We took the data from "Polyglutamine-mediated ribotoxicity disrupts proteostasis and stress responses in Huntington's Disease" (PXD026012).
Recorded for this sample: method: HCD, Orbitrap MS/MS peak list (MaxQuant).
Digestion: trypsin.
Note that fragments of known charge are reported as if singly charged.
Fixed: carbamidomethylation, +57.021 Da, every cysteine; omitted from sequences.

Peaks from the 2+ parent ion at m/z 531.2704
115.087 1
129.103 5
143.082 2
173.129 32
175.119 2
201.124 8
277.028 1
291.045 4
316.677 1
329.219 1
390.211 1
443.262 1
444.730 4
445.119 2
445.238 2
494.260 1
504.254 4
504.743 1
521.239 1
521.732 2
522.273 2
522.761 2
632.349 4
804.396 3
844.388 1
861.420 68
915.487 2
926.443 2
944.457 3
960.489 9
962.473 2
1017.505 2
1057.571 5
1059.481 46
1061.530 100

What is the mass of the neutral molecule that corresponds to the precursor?
1060.526 Da, obtained as 2 × (m/z − 1.00728).

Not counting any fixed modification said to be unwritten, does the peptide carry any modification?
No.

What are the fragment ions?
1061.530: prec, 861.420: y(9), 173.129: a(2), 960.489: y(10), 201.124: b(2), 504.254: y(5), 632.349: y(6), 804.396: y(8), 522.761: prec-NH3 2+, 175.119: y(1), 390.211: y(4), 844.388: y(9)-NH3, 316.677: y(6) 2+

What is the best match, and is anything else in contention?
TVGGDKNGGTR (99%)